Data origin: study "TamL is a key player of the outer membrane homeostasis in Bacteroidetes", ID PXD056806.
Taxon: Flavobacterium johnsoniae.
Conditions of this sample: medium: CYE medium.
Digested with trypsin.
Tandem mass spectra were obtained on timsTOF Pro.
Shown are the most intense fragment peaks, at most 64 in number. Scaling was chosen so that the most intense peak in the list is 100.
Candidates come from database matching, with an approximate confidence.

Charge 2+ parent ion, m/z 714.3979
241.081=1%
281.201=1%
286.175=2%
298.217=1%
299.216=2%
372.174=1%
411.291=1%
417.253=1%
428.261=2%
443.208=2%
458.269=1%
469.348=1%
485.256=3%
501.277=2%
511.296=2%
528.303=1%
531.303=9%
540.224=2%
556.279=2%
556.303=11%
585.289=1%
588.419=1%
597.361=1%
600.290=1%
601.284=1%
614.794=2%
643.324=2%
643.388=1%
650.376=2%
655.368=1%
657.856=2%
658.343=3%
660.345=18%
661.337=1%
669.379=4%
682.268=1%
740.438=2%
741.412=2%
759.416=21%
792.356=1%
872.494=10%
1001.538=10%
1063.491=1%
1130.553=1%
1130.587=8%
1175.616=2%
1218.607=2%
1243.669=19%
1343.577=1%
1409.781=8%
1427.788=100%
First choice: LAIEEIVENNKR, probability 99%
Calculated mass: 1426.7780 Da
Explained intensity: 79%
Bond coverage: 9 of 11
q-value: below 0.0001
Measured neutral mass: 1426.781 Da
Residues the ladder does not order: N10-R12
Fragment ions:
298.217: b3
417.253: y3
501.277: y8^2+
528.303: a5
531.303: y4
556.303: b5
643.324: y5-17
657.856: y11^2+
660.345: y5
669.379: b6
741.412: y6-18
759.416: y6
872.494: y7
1001.538: y8
1130.587: y9
1243.669: y10
1427.788: precursor